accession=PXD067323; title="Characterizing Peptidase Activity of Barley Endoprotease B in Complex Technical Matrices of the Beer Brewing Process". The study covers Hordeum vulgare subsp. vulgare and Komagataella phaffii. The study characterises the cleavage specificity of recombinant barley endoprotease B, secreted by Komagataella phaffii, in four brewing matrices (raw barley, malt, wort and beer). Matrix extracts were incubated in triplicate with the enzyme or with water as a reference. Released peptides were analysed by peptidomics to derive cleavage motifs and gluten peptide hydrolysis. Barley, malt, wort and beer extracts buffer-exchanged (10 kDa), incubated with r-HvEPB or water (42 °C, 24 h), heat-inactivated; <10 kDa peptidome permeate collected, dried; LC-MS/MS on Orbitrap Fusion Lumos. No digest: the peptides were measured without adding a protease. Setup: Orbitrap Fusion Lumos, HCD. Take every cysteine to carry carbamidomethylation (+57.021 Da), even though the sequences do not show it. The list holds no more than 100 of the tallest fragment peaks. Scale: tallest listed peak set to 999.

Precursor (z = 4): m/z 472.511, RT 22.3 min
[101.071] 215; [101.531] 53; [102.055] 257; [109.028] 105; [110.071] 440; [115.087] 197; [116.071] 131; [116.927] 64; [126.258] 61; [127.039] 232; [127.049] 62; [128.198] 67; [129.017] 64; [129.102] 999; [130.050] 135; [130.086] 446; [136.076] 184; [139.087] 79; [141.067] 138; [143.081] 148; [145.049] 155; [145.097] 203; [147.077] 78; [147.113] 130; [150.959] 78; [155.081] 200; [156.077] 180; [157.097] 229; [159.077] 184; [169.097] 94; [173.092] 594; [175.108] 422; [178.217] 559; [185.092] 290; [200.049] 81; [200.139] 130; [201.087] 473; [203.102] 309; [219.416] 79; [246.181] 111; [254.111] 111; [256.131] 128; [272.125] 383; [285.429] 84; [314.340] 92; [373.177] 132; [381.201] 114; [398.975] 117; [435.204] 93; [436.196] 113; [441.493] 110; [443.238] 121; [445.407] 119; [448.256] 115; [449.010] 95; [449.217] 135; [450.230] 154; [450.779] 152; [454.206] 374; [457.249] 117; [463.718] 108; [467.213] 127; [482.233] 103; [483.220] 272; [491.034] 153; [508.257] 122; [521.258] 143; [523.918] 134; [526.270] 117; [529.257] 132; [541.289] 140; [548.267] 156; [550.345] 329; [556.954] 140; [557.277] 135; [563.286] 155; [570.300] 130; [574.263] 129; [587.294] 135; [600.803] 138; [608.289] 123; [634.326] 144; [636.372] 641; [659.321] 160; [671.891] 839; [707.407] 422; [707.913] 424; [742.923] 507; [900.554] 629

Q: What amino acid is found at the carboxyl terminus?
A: K, that is, lysine.

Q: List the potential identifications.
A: TTAEAAAGDAKPAKETKVK
Confidence in the match: 99%
Alternative assignments: none found

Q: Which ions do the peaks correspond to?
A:
129.102 y1-H2O
671.891 y13++
636.372 y12++
900.554 y8
742.923 y15++
130.086 y1-NH3
707.913 y14++ M+1
175.108 a2
707.407 y14++
272.125 int(AEA)
550.345 y10++
203.102 b2
185.092 b2-H2O
102.055 immonium E
450.779 y8++
147.113 y1
256.131 b3-H2O
448.256 y13+++
246.181 y2
254.111 int(AEA-H2O)

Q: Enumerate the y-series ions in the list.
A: y1, y2, y8, y10, y12, y13, y14 and y15.